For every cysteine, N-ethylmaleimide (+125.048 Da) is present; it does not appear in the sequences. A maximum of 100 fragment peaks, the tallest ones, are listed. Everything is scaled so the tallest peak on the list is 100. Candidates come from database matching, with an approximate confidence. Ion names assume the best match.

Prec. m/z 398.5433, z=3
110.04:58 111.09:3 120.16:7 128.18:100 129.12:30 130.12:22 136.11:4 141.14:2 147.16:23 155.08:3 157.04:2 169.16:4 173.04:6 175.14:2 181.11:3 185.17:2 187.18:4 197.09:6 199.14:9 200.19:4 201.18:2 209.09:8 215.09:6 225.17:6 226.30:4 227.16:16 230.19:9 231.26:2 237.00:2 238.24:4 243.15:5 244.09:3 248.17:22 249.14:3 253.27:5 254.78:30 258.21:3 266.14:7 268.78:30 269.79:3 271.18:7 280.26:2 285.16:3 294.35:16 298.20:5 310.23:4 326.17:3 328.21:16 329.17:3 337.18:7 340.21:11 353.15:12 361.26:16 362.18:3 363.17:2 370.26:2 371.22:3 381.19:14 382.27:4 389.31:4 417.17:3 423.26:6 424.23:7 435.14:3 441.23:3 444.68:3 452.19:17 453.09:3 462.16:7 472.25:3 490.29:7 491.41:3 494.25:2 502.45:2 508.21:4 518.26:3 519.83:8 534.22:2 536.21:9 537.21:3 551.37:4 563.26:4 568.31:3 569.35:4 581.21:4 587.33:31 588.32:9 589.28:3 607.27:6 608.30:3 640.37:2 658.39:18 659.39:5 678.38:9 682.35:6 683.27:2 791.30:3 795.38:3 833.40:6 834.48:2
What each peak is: 128.18 a1, 110.04 imm. H, 587.33 y5, 268.78 b5(2+), 147.16 y1, 248.17 y2, 658.39 y6, 294.35 y5(2+), 328.21 b3, 361.26 y3, 381.19 b4-18, 353.15 b7(2+), 588.32 y5 M+1, 536.21 b5, 230.19 y2-18, 519.83 y10(2+), 490.29 y4, 271.18 b2, 833.40 b8, 607.27 b6, 243.15 a2, 659.39 y6 M+1, 382.27 b4-18 M+1, 795.38 y7, 608.30 b6 M+1, 537.21 b5 M+1, 362.18 y3 M+1, 491.41 y4 M+1, 834.48 b8 M+1
Candidates: {"(+42.01)-LDGAHAPELTK": "90%"}
Modifications: acetylation on the N-terminus; Monoisotopic mass: 1192.6088 Da; Share of listed intensity explained: 54%; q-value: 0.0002; Precursor neutral mass: 1192.608 Da

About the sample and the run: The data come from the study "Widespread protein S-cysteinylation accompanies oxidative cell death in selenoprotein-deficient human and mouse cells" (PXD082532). Organisms in this study: Homo sapiens and Mus musculus. Sample details: extract: in-gel tryptic digest. The peptides result from digestion with trypsin. The measurements used Orbitrap Fusion Lumos as the mass spectrometer and HCD for fragmentation. Fragment m/z values are accurate only to about 0.5.